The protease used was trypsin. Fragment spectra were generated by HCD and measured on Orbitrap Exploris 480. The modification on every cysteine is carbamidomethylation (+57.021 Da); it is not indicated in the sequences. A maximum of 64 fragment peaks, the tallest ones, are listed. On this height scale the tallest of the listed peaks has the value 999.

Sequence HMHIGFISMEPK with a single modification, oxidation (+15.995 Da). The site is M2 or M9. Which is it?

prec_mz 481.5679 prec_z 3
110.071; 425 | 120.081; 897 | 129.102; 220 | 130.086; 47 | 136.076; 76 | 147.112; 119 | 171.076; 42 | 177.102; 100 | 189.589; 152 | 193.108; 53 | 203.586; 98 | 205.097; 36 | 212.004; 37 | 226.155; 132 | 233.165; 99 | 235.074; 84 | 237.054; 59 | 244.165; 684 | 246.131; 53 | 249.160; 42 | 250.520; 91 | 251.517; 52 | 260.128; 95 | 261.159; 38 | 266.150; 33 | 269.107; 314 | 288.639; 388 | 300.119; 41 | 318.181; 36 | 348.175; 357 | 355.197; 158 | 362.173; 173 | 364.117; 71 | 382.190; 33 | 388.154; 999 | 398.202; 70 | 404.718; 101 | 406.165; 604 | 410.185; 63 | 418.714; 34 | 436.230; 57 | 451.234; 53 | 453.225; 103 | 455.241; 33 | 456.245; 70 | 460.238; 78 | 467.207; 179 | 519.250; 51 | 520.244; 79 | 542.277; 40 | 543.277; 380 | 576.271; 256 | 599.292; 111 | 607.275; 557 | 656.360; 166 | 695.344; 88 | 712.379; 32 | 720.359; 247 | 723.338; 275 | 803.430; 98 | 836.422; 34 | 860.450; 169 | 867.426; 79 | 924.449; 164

The site is M9, that is, HMHIGFISM[+15.9949]EPK. It is M9, and not M2, that fits b5++ at 288.639, b3 at 406.165 and y5 at 607.275.

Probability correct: 0.99
Peak assignments:
- 110.071: immonium H
- 120.081: immonium F
- 129.102: y1-H2O
- 130.086: y1-NH3
- 147.112: y1
- 177.102: int GF-CO
- 203.586: b3++
- 205.097: int GF
- 226.155: y2-H2O
- 233.165: int FI-CO
- 235.074: int SM[+15.9949]
- 244.165: y2
- 260.128: b4++
- 261.159: int FI
- 269.107: b2
- 288.639: b5++
- 318.181: int IGF
- 355.197: y3-H2O
- 362.173: b6++
- 364.117: int SM[+15.9949]E
- 382.190: int MHI
- 388.154: b3-H2O
- 406.165: b3
- 418.714: b7++
- 453.225: b8-H2O++
- 455.241: int HIGF
- 456.245: y4-CH4SO
- 460.238: precursor-CH4SO+++
- 519.250: b4
- 520.244: y4
- 543.277: y5-CH4SO
- 576.271: b5
- 607.275: y5
- 656.360: y6-CH4SO
- 695.344: a6
- 720.359: y6
- 723.338: b6
- 803.430: y7-CH4SO
- 836.422: b7
- 860.450: y8-CH4SO
- 867.426: y7
- 924.449: y8